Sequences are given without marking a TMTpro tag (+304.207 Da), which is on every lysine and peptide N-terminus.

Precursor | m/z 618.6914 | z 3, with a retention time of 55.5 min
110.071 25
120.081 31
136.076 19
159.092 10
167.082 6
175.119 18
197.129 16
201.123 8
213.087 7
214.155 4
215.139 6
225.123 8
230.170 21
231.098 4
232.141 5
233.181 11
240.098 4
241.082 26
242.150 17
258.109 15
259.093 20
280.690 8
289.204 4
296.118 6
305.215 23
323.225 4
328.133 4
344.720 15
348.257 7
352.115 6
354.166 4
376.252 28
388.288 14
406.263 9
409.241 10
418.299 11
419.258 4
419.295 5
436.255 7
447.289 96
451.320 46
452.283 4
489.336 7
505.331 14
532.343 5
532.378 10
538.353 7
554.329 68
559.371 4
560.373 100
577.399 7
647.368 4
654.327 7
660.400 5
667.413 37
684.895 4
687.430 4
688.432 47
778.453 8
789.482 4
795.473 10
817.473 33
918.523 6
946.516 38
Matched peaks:
451.320 y1 +K
554.329 y2 +C
667.413 y3 +L
795.473 y4 +Q
376.252 b1 +A
447.289 b2 +A
560.373 b3 +L
688.432 b4 +Q
817.473 b5 +E
946.516 b6 +E
778.453 y4-NH3
348.257 a1
419.295 a2
532.378 a3
789.482 a5
918.523 a6
214.155 LQ-CO internal
231.098 EE-CO internal
240.098 QE-H2O internal
241.082 EE-H2O internal
242.150 LQ internal
258.109 QE internal
259.093 EE internal
305.215 intact tag
Interpretation: AALQEELQLCK
Confidence: 0.99
Modifications: only the fixed ones | Mass error: -2.9 ppm | Share of listed intensity explained: 64% | Bonds covered: 10 of 10 | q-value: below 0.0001 | Residues the ladder does not order: none

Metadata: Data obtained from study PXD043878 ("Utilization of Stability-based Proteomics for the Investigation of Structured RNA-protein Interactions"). Sample from Homo sapiens. Experimental condition: strain: LNCaP; material: nuclear lysate. Peptides were generated by digestion with trypsin. Measured on Orbitrap Exploris 480 (HCD).